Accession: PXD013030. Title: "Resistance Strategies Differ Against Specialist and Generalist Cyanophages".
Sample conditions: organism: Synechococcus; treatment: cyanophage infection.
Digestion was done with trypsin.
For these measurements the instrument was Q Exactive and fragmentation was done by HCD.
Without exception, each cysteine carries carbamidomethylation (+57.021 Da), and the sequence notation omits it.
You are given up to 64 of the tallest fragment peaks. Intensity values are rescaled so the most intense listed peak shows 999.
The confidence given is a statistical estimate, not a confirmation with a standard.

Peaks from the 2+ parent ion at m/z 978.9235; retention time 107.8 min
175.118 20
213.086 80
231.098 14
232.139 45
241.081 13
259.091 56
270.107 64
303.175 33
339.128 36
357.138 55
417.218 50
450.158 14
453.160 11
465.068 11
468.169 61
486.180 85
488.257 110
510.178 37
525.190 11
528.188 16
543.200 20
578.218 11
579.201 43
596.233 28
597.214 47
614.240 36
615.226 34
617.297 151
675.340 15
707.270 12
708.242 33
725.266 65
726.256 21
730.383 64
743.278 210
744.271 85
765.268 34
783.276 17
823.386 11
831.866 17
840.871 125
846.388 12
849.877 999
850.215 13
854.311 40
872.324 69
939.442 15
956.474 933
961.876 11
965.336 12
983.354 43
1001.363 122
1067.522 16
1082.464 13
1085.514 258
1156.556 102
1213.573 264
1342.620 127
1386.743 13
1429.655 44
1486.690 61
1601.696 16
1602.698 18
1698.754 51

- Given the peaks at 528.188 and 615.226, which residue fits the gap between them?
  The distance between the peaks is 87.038, which fits the residue mass of serine (S), 87.032.

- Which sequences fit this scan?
  EEPDGSEGAEPEIEANAGR
Reliability: 0.99

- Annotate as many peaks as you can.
  y1 175.118
y2 232.139
y3 303.175
y4 417.218
y5 488.257
y6 617.297
y7 730.383
y9 956.474
y10 1085.514
y11 1156.556
y12 1213.573
y13 1342.620
y14 1429.655
y16 1601.696
y17 1698.754
y17++ 849.877
b2 259.091
b5 528.188
b6 615.226
b7 744.271
b9 872.324
b10 1001.363
y9-NH3 939.442
y17-H2O++ 840.871
b2-H2O 241.081
b4-H2O 453.160
b5-H2O 510.178
b6-H2O 597.214
b7-H2O 726.256
b8-H2O 783.276
b9-H2O 854.311
b10-H2O 983.354
a2 231.098
internal PD 213.086
internal PDG 270.107
internal PDGS 357.138
internal PDGSE 486.180
internal PDGSEG 543.200
y16 M+1 1602.698